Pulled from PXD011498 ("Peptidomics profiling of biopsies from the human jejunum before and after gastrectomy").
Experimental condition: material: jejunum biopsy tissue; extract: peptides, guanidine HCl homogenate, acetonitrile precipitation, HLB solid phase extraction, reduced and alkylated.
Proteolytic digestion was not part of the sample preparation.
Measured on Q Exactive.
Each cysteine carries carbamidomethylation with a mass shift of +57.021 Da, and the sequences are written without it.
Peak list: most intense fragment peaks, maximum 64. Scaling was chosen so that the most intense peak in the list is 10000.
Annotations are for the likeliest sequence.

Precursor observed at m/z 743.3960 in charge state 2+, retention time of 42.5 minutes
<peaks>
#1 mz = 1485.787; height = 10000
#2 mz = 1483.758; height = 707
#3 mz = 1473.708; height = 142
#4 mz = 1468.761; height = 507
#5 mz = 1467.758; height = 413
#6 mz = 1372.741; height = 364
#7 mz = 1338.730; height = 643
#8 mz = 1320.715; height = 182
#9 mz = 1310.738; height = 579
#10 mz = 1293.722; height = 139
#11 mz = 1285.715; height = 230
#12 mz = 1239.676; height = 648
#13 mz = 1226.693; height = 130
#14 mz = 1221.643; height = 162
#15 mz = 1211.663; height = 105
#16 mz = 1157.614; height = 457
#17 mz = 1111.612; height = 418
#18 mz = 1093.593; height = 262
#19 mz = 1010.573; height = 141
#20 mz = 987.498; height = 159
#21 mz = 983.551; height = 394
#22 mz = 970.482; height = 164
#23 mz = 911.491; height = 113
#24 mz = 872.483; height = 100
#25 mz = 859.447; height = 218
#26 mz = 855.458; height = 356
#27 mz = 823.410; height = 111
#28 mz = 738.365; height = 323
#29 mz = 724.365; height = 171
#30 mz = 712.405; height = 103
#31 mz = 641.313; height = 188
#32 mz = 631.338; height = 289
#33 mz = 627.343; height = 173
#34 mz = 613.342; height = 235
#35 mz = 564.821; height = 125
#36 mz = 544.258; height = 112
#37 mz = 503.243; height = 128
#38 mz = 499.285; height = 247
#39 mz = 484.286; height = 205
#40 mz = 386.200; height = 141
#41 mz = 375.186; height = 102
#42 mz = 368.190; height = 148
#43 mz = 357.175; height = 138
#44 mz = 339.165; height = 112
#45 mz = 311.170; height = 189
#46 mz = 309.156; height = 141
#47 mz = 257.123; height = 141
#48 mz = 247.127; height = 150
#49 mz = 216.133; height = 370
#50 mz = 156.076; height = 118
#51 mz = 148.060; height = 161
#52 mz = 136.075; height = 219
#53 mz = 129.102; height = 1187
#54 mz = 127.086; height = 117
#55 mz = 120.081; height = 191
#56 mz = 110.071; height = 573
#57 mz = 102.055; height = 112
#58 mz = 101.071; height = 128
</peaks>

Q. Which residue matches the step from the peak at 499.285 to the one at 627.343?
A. The spacing comes out at 128.058. That corresponds to glutamine (Q), residue mass 128.059.

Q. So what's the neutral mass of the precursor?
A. The value is 1484.777 Da, the product of (m/z − 1.00728) and 2.

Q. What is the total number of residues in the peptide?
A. The peptide has 13 residues.

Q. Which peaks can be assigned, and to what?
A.
m/z 148.060: y1
m/z 247.127: y2
m/z 375.186: y3
m/z 503.243: y4
m/z 631.338: y5
m/z 859.447: y7
m/z 987.498: y8
m/z 1157.614: y10
m/z 1285.715: y11
m/z 1372.741: y12
m/z 386.200: b4
m/z 499.285: b5
m/z 627.343: b6
m/z 855.458: b8
m/z 983.551: b9
m/z 1111.612: b10
m/z 1239.676: b11
m/z 1338.730: b12
m/z 357.175: y3-H2O
m/z 970.482: y8-NH3
m/z 311.170: b3-H2O
m/z 368.190: b4-H2O
m/z 724.365: b7-H2O
m/z 1093.593: b10-H2O
m/z 1221.643: b11-H2O
m/z 1320.715: b12-H2O
m/z 1211.663: a11
m/z 1310.738: a12
m/z 1485.787: precursor
m/z 484.286: internal-KQQV
m/z 101.071: imm. Q
m/z 102.055: imm. E

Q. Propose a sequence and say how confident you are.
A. (+42.01)-ASKGLQDLKQQVE [near certain, 99%]

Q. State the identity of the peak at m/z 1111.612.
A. The peak at m/z 1111.612 belongs to b10, i.e. the first 10 residues (ASKGLQDLKQ), charge 1+.

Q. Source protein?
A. Adipogenesis regulatory factor (ADIRF, Q15847), residues 2 to 14.

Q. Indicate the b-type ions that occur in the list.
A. b4, b5, b6, b8, b9, b10, b11 and b12.